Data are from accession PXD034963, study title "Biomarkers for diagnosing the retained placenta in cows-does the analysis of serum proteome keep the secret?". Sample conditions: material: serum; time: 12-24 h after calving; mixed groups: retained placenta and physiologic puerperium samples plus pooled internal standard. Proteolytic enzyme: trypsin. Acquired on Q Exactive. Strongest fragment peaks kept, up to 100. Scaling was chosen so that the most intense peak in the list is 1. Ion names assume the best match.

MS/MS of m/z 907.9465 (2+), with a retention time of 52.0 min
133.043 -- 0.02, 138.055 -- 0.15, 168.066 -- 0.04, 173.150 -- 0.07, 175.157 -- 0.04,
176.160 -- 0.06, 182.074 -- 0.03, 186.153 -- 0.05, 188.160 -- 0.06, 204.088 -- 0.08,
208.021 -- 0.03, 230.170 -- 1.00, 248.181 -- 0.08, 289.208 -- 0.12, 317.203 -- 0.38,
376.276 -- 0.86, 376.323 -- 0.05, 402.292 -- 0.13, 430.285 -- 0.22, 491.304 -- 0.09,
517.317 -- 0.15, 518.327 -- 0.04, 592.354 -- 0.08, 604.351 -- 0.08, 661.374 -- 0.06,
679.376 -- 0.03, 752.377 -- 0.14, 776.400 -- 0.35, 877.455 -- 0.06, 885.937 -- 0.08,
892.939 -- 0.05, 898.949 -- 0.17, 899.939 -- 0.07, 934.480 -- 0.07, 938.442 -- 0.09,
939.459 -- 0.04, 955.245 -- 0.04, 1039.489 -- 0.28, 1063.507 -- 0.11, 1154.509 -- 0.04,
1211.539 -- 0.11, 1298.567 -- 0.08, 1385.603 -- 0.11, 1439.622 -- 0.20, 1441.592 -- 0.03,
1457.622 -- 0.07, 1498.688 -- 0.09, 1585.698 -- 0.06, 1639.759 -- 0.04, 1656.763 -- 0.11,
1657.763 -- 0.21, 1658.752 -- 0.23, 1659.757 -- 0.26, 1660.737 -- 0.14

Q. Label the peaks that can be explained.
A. 133.043 imm(C(cam)) | 230.170 tag ion | 289.208 a1 | 317.203 b1 | 376.276 y1 | 402.292 a2 | 430.285 b2 | 491.304 y2 | 517.317 b3 | 592.354 y3 | 604.351 b4 | 661.374 b5 | 752.377 y4 | 776.400 b6 | 877.455 b7 | 898.949 parent-H2O²⁺ | 934.480 b8 | 938.442 y6 | 1039.489 y7 | 1063.507 b9 | 1154.509 y8 | 1211.539 y9 | 1298.567 y10 | 1385.603 y11 | 1439.622 b12 | 1498.688 y12

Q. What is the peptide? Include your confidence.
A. [TMT6plex]-SLSSGDTGEC[Carbamidomethyl]TDK[TMT6plex]
Assignment confidence: high, 99%
Other contenders: nothing close

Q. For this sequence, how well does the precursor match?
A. Taking 907.9458 as the calculated m/z, the error equals +0.8 ppm.

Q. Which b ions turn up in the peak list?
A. b1, b2, b3, b4, b5, b6, b7, b8, b9 and b12.

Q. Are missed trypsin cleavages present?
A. None were missed.